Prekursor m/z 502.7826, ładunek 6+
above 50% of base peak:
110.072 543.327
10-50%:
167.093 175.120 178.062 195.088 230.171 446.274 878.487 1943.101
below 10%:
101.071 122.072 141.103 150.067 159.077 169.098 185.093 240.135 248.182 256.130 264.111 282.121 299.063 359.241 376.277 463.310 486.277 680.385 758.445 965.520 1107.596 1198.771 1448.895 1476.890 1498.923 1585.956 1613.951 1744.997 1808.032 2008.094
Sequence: GHSAQIAK(tmt)PIRPGQHPAASPTHPSAIR
Estimated probability: 90%
Mods: a TMT 6/10/11-plex tag on K8
Precursor error: -0.3 ppm
Matched intensity: 75%
Cleavages seen: 11 of 26
Source protein: Kinesin-1 heavy chain (KIF5B, P33176)
Location: 915-941
Neutral mass: 3010.652 Da
Order not shown by the fragments: G1-H2, A4-H15, P20-T21, A25-I26
Annotated peaks: imm Q = 101.071; imm H = 110.072; PA-CO internal = 141.103; SA internal = 159.077; a2 = 167.093; PA internal = 169.098; y1 = 175.120; SP internal = 185.093; b2 = 195.088; whole tag = 230.171; PAA internal = 240.135; ASP internal = 256.130; b3-H2O = 264.111; b3 = 282.121; y3 = 359.241; y4 = 446.274; y5 = 543.327; y6 = 680.385; y8 = 878.487; y9 = 965.520; y11 = 1107.596; b15 = 1808.032

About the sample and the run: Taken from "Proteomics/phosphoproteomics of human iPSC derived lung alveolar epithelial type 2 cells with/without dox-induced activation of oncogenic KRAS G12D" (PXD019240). Sample origin: Homo sapiens. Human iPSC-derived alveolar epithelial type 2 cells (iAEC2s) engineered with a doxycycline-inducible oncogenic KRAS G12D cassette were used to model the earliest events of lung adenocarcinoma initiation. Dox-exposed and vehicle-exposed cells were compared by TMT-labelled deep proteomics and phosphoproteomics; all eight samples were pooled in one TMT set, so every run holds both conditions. Conditions of this sample: strain: iPSC line with NKX2-1 GFP and SFTPC tdTomato reporters; material: iPSC-derived alveolar epithelial type 2 cells; genotype: doxycycline-inducible KRAS G12D in AAVS1; extract: whole proteome; tmt mix: doxycycline vs vehicle. The protease used was trypsin. The mass spectrometer used for acquisition was Q Exactive HF-X. Fragment m/z values are singly charged equivalents where a charge could be assigned, and as recorded otherwise.